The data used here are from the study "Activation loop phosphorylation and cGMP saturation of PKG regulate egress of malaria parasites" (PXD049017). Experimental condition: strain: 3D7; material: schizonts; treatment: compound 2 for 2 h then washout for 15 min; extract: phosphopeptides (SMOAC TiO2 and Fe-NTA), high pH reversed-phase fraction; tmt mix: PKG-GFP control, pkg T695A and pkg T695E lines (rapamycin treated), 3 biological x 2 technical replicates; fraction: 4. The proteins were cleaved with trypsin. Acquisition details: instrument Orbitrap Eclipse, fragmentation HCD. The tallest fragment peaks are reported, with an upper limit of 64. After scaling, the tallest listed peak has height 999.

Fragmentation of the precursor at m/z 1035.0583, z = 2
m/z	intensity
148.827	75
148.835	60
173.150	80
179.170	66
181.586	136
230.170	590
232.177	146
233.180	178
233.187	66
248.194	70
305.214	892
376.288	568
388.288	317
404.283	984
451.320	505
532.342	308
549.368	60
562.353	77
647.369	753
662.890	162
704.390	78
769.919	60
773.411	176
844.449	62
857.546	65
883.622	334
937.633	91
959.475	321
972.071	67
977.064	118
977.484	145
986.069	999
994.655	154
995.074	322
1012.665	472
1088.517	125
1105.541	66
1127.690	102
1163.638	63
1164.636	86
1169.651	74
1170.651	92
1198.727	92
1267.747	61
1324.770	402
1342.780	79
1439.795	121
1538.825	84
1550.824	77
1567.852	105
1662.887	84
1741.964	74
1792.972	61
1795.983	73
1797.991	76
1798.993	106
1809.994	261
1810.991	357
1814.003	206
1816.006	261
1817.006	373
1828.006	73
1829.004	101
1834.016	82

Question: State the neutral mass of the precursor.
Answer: 2068.102 Da, calculated as (m/z − 1.00728) × 2.

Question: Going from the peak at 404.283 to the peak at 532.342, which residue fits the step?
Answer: Delta = 128.059; match: glutamine (Q) (residue mass 128.059).

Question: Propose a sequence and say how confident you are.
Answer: [TMTpro]-VQDGS[Phospho]ADEK[TMTpro]K[TMTpro] (0.99)

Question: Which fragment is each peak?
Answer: [(986.07, "parent-H3PO4++"), (404.28, "b1"), (305.21, "tag ion"), (647.37, "b3"), (376.29, "a1"), (451.32, "y1"), (1012.67, "y3"), (1324.77, "y7-H3PO4"), (883.62, "y2"), (959.48, "b7-H3PO4"), (532.34, "b2"), (773.41, "b5-H3PO4"), (662.89, "y7-H3PO4++"), (994.66, "y3-H2O"), (1088.52, "b8-H3PO4"), (1439.80, "y8-H3PO4"), (1567.85, "y9-H3PO4"), (1127.69, "y4"), (1198.73, "y5"), (704.39, "b4"), (562.35, "int EK[TMTpro]"), (844.45, "b6-H3PO4"), (1267.75, "y6-H3PO4")]

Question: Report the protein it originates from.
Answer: Uncharacterized protein (PF3D7_1026000, Q8IJE1), residues 246 to 255.

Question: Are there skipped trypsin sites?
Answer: Yes, 1; the enzyme did not cut after K9.

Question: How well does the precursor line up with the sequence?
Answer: Using the theoretical m/z of 1035.0584, one obtains an error of -0.1 ppm.

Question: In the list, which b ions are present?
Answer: b1, b2, b3 and b4.